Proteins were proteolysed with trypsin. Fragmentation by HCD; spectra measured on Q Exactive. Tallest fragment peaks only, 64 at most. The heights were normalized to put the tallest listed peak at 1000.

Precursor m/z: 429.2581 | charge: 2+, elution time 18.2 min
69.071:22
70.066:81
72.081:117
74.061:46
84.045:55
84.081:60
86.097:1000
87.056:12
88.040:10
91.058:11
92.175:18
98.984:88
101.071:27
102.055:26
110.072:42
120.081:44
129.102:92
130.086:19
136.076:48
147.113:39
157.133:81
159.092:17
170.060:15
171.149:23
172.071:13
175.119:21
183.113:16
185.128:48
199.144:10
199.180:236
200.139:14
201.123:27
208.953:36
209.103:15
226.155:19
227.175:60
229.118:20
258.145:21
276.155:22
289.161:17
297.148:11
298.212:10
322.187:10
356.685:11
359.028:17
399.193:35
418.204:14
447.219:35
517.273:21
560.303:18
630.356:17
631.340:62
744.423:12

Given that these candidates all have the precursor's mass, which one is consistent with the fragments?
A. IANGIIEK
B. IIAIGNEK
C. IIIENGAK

Which one? B, IIAIGNEK. Matched b and y ions per candidate: 4 for A, 8 for B and 4 for C.

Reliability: 99%
Fragment matches: 147.113: y1, 276.155: y2, 447.219: y4, 560.303: y5, 631.340: y6, 744.423: y7, 227.175: b2, 298.212: b3, 129.102: y1-H2O, 130.086: y1-NH3, 258.145: y2-H2O, 199.180: a2, 157.133: internal IA-CO, 172.071: internal GN, 185.128: internal IA, 84.045: E-H2O immonium, 84.081: K-NH3 immonium, 86.097: L/I immonium, 87.056: N immonium, 102.055: E immonium